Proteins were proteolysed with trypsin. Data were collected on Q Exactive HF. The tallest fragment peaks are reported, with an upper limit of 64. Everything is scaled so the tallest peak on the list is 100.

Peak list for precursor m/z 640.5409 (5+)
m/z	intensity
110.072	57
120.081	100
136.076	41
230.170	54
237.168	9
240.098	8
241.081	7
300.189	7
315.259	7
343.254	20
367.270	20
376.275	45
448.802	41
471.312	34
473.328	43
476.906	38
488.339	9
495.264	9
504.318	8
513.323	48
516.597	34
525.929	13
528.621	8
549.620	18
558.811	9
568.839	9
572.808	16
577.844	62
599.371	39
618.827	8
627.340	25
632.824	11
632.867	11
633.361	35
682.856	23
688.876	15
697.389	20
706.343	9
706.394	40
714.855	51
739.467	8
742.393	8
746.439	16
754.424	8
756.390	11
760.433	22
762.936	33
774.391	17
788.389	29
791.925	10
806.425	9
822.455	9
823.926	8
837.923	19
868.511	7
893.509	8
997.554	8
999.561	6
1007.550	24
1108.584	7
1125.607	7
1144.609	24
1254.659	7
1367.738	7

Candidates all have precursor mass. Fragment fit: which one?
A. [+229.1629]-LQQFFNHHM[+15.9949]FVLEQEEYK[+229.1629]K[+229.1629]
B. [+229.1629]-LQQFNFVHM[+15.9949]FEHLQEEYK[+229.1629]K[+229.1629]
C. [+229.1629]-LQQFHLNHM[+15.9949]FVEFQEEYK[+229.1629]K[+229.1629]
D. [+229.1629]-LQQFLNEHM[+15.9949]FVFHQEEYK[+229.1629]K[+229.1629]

The answer is A. Matched fragment ions of the b and y series: 20 for A, 10 for B, 9 for C and 9 for D.

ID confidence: confident, 99%
Identified fragments: 110.072 (Imm-H) | 120.081 (Imm-F) | 136.076 (Imm-Y) | 230.170 (tag ion) | 315.259 (a1) | 343.254 (b1) | 367.270 (y2(2+)) | 376.275 (y1) | 448.802 (y3(2+)) | 471.312 (b2) | 476.906 (b9(3+)) | 504.318 (y4-18(2+)) | 513.323 (y4(2+)) | 525.929 (b10(3+)) | 568.839 (y5-18(2+)) | 572.808 (b7(2+)) | 577.844 (y5(2+)) | 599.371 (b3) | 632.824 (b8-17(2+)) | 632.867 (y6-18(2+)) | 633.361 (y6-17(2+)) | 697.389 (y7-18(2+)) | 706.343 (b9-17(2+)) | 706.394 (y7(2+)) | 714.855 (b9(2+)) | 746.439 (b4) | 754.424 (y8-17(2+)) | 762.936 (y8(2+)) | 788.389 (b10(2+)) | 837.923 (b11(2+)) | 893.509 (b5) | 1007.550 (b6) | 1144.609 (b7)